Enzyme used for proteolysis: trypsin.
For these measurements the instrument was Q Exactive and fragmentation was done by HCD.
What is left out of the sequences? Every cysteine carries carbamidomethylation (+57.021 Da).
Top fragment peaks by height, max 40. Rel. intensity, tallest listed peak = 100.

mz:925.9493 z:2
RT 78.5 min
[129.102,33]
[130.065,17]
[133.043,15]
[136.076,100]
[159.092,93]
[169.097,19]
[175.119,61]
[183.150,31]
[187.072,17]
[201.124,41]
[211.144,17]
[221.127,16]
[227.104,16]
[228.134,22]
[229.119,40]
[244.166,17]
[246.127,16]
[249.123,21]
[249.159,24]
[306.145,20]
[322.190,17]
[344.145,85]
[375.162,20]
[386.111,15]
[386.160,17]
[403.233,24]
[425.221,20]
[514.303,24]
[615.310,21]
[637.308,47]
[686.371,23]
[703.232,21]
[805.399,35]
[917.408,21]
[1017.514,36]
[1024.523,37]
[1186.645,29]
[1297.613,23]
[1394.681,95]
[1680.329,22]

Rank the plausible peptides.
VEDLPSWVYFPDVER
How sure: very high, 99%

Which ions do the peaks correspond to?
136.076 imm. Y
159.092 imm. W
175.119 y1
183.150 int(LP-CO)
201.124 a2
211.144 int(LP)
229.119 b2
344.145 b3
403.233 y3
615.310 y5
1024.523 y8
1297.613 y10
1394.681 y11

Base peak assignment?
m/z 136.076, ion imm. Y, the immonium ion of tyrosine.